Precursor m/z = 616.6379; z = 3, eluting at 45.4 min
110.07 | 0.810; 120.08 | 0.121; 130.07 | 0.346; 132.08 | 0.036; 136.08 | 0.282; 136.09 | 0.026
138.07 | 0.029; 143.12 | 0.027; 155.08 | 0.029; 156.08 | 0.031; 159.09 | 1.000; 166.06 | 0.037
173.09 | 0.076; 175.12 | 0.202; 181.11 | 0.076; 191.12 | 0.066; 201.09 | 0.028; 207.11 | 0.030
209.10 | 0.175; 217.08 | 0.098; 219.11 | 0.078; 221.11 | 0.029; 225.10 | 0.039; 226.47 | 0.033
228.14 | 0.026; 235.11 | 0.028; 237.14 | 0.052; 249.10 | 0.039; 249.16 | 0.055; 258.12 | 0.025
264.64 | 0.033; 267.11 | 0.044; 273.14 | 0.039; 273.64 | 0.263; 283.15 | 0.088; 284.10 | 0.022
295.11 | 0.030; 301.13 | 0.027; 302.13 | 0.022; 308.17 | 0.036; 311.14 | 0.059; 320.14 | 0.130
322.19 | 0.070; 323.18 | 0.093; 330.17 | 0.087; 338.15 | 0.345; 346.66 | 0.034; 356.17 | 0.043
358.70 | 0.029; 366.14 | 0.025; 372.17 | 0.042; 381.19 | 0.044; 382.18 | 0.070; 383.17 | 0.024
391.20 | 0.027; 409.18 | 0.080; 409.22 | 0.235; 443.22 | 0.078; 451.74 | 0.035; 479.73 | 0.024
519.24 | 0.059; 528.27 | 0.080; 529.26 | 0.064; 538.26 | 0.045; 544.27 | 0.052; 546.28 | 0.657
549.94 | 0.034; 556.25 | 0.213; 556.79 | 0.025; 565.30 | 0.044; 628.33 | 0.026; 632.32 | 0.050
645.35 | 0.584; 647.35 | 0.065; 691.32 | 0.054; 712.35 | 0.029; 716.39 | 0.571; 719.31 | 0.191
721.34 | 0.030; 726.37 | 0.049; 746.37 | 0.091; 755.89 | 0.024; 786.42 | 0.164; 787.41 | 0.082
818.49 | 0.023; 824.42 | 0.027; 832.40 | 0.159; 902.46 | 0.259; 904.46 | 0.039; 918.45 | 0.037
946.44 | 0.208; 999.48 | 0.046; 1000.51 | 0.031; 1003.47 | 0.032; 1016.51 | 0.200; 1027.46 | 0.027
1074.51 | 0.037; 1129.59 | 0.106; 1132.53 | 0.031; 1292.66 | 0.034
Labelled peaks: 175.12 -> y1 | 322.19 -> y2 | 409.22 -> y3 | 546.28 -> y4 | 273.64 -> y4^2 | 645.35 -> y5 | 323.18 -> y5^2 | 716.39 -> y6 | 358.70 -> y6^2 | 902.46 -> y7 | 451.74 -> y7^2 | 1016.51 -> y8 | 1129.59 -> y9 | 565.30 -> y9^2 | 1292.66 -> y10 | 755.89 -> y12^2 | 824.42 -> y13^2 | 549.94 -> y13^3 | 201.09 -> b2 | 338.15 -> b3 | 409.18 -> b4 | 556.25 -> b5 | 719.31 -> b6 | 832.40 -> b7 | 946.44 -> b8 | 1132.53 -> b9 | 528.27 -> y4-18 | 529.26 -> y4-17 | 264.64 -> y4-18^2 | 628.33 -> y5-17 | 443.22 -> y7-17^2 | 999.48 -> y8-17 | 556.79 -> y9-17^2 | 320.14 -> b3-18 | 173.09 -> a2 | 381.19 -> a4 | 691.32 -> a6 | 918.45 -> a8 | 181.11 -> internal-HA-28 | 191.12 -> internal-AF-28 | 207.11 -> internal-SF-28 | 209.10 -> internal-HA | 219.11 -> internal-AF | 225.10 -> internal-HS | 228.14 -> internal-LN | 235.11 -> internal-SF | 237.14 -> internal-VH | 249.10 -> internal-EH-18 | 258.12 -> internal-WA | 267.11 -> internal-EH | 273.14 -> internal-NW-28 | 283.15 -> internal-FY-28 | 301.13 -> internal-NW | 308.17 -> internal-AVH | 311.14 -> internal-FY | 356.17 -> internal-HAF | 372.17 -> internal-NWA | 382.18 -> internal-AFY | 391.20 -> internal-YLN | 519.24 -> internal-HAFY | 538.26 -> internal-FYLN | 110.07 -> H immonium | 120.08 -> F immonium | 136.08 -> Y immonium | 159.09 -> W immonium
Likeliest peptide: AEHAFYLNWAVHSFR [confident, 99%]
Molecular formula: C88H118N24O21 | Calculated mass: 1846.8903 Da | Precursor error: +0.8 ppm | Backbone bonds with an ion: 13 of 14 | Neutral mass: 1846.892 Da | Order not shown by the fragments: A1-E2

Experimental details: Protein cleavage by trypsin. Ion dissociation was performed by HCD.